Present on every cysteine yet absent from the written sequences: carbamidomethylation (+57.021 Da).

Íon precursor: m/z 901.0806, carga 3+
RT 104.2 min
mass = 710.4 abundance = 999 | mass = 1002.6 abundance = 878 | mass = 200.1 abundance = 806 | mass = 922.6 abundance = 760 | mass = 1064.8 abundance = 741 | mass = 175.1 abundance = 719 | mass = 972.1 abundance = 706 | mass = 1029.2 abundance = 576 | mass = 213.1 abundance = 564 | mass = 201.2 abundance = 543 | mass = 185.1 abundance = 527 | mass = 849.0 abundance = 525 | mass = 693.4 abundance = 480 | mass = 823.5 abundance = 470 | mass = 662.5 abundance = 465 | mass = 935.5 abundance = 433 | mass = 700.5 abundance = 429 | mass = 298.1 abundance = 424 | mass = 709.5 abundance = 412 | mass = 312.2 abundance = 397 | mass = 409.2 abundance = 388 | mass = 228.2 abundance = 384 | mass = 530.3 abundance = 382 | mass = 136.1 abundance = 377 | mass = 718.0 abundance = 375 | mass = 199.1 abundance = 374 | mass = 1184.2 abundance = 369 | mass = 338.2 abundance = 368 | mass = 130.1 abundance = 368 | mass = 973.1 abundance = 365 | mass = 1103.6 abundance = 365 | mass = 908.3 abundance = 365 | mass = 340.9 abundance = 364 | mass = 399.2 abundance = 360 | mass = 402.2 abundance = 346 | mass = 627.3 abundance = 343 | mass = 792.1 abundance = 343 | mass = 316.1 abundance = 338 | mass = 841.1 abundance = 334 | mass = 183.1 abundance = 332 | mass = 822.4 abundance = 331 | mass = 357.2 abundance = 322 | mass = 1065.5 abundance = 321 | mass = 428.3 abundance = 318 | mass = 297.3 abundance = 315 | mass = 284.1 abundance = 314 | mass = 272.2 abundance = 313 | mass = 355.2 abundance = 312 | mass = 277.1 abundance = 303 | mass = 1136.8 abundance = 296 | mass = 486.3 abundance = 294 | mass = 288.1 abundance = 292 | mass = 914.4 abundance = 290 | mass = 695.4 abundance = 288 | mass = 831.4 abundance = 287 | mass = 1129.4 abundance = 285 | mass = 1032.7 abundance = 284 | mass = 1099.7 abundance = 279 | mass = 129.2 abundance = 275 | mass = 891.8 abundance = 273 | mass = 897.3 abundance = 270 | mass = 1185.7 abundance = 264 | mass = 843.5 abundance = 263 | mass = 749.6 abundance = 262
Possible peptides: {"GITASVVSMPCVEWFESQPEEYR": 0.90}
Mods: only the fixed ones
Elemental formula: C119H177N29O39S2
Precursor error: -0.0 ppm
Backbone bonds with an ion: 7 of 22
Protein: Transketolase (tkt, A0QWY0)
Residues: 606-628
Species: Mycolicibacterium smegmatis
Stretches of unproven order: G1-T3, A4-S5, V6-C11, V12-E16, S17-Q18, P19-E21
Ions assigned:
mass = 710.4 abundance = 999 id = ? | mass = 1002.6 abundance = 878 id = ? | mass = 200.1 abundance = 806 id = ? | mass = 922.6 abundance = 760 id = ? | mass = 1064.8 abundance = 741 id = ? | mass = 175.1 abundance = 719 id = y1 | mass = 972.1 abundance = 706 id = ? | mass = 1029.2 abundance = 576 id = ? | mass = 213.1 abundance = 564 id = ? | mass = 201.2 abundance = 543 id = ? | mass = 185.1 abundance = 527 id = ? | mass = 849.0 abundance = 525 id = ? | mass = 693.4 abundance = 480 id = y5 | mass = 823.5 abundance = 470 id = ? | mass = 662.5 abundance = 465 id = ? | mass = 935.5 abundance = 433 id = ? | mass = 700.5 abundance = 429 id = ? | mass = 298.1 abundance = 424 id = ? | mass = 709.5 abundance = 412 id = ? | mass = 312.2 abundance = 397 id = ? | mass = 409.2 abundance = 388 id = ? | mass = 228.2 abundance = 384 id = ? | mass = 530.3 abundance = 382 id = ? | mass = 136.1 abundance = 377 id = Y immonium | mass = 718.0 abundance = 375 id = ? | mass = 199.1 abundance = 374 id = ? | mass = 1184.2 abundance = 369 id = ? | mass = 338.2 abundance = 368 id = y2 | mass = 130.1 abundance = 368 id = ? | mass = 973.1 abundance = 365 id = ? | mass = 1103.6 abundance = 365 id = b11 | mass = 908.3 abundance = 365 id = y7 | mass = 340.9 abundance = 364 id = ? | mass = 399.2 abundance = 360 id = ? | mass = 402.2 abundance = 346 id = ? | mass = 627.3 abundance = 343 id = ? | mass = 792.1 abundance = 343 id = ? | mass = 316.1 abundance = 338 id = ? | mass = 841.1 abundance = 334 id = ? | mass = 183.1 abundance = 332 id = ? | mass = 822.4 abundance = 331 id = ? | mass = 357.2 abundance = 322 id = ? | mass = 1065.5 abundance = 321 id = ? | mass = 428.3 abundance = 318 id = ? | mass = 297.3 abundance = 315 id = ? | mass = 284.1 abundance = 314 id = ? | mass = 272.2 abundance = 313 id = b3 | mass = 355.2 abundance = 312 id = ? | mass = 277.1 abundance = 303 id = ? | mass = 1136.8 abundance = 296 id = y18++ | mass = 486.3 abundance = 294 id = ? | mass = 288.1 abundance = 292 id = ? | mass = 914.4 abundance = 290 id = ? | mass = 695.4 abundance = 288 id = ? | mass = 831.4 abundance = 287 id = ? | mass = 1129.4 abundance = 285 id = ? | mass = 1032.7 abundance = 284 id = ? | mass = 1099.7 abundance = 279 id = ? | mass = 129.2 abundance = 275 id = ? | mass = 891.8 abundance = 273 id = ? | mass = 897.3 abundance = 270 id = b16++ | mass = 1185.7 abundance = 264 id = ? | mass = 843.5 abundance = 263 id = ? | mass = 749.6 abundance = 262 id = ?

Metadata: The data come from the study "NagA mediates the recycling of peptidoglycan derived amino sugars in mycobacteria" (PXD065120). The sample was taken from Mycolicibacterium smegmatis. Proteins were cut into peptides with trypsin. Measured on Orbitrap Fusion. Fragment masses are of low resolution, good to about 0.5 m/z.